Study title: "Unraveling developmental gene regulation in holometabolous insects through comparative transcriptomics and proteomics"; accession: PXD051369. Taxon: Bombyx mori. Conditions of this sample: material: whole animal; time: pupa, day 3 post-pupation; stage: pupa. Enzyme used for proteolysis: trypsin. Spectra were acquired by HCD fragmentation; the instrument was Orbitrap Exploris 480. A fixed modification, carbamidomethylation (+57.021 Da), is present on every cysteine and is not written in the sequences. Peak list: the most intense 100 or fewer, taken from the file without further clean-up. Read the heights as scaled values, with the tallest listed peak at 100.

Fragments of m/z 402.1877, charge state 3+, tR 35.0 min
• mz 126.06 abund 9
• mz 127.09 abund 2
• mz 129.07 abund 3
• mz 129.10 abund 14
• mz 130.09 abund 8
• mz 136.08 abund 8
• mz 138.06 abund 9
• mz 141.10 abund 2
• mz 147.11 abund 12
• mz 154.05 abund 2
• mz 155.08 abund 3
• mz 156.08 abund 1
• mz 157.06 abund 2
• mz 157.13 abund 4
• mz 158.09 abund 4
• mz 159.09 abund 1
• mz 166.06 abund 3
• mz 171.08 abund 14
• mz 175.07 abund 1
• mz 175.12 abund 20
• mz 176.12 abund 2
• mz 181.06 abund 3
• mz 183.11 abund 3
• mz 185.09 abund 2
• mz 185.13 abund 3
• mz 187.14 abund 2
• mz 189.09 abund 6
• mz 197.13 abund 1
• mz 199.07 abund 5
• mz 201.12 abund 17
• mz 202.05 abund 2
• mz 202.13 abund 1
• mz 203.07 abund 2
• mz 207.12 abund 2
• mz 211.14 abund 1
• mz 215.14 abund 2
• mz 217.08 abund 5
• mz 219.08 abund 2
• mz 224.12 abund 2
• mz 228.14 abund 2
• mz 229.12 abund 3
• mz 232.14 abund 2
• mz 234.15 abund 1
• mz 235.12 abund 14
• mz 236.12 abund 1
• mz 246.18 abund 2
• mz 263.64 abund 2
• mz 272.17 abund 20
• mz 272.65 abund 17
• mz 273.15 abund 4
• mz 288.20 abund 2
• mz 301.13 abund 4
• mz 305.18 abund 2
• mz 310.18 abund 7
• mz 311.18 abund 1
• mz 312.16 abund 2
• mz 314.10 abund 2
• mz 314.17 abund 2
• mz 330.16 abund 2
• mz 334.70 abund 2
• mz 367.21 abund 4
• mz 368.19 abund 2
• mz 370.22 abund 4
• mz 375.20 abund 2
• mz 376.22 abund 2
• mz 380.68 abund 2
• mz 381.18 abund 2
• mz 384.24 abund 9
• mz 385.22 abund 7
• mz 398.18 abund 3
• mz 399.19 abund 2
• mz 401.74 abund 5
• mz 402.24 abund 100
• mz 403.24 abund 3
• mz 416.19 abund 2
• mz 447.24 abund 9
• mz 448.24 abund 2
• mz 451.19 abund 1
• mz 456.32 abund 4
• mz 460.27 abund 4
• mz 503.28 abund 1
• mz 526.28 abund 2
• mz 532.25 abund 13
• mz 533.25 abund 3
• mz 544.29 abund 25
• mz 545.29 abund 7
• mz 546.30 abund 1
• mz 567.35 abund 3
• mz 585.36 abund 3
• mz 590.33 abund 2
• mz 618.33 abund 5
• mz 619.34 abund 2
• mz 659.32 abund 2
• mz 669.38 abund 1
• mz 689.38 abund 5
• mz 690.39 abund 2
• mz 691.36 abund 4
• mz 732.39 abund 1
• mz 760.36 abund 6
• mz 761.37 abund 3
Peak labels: {"147.11": "y1 +K", "310.18": "y2 +Y", "447.24": "y3 +H", "224.12": "y3++", "544.29": "y4 +P", "272.65": "y4++", "659.32": "y5 +D", "330.16": "y5++", "760.36": "y6 +T", "380.68": "y6++", "217.08": "b2 +ES", "129.10": "y1-H2O", "130.09": "y1-NH3", "526.28": "y4-H2O", "199.07": "b2-H2O", "314.10": "b3-H2O", "189.09": "a2", "398.18": "internal PHY", "451.19": "internal TDPH", "136.08": "immonium Y", "273.15": "y4++ 13C", "311.18": "y2 13C", "448.24": "y3 13C", "545.29": "y4 13C", "546.30": "y4 13C2", "761.37": "y6 13C"}
Proposed sequence: ESDLTDPHYK
Chance of being right: 99%
Explained intensity: 29% | Cleavages seen: 7 of 9 | Protein match: Cysteine proteinase (A0A8R2C5E0) | Location: 888-897 | Organism: Bombyx mori | Observed mass: 1203.541 Da